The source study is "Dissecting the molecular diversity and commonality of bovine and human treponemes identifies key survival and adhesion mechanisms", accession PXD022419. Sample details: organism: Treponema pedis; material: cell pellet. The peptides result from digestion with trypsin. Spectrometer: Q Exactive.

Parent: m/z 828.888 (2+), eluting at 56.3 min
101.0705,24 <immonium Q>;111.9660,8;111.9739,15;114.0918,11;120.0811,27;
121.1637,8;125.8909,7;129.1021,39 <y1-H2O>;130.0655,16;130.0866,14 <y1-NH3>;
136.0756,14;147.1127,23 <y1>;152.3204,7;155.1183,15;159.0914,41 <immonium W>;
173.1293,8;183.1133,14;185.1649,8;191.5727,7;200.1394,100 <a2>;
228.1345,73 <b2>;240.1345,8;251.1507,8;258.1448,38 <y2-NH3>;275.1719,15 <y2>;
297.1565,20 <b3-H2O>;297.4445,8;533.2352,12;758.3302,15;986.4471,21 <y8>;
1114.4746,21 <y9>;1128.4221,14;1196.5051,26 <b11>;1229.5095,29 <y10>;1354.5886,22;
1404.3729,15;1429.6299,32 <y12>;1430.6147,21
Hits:
* NLSIDQLDSMGWQK, carrying a sodium ion in place of a proton (+21.982 Da) at an undetermined site	probable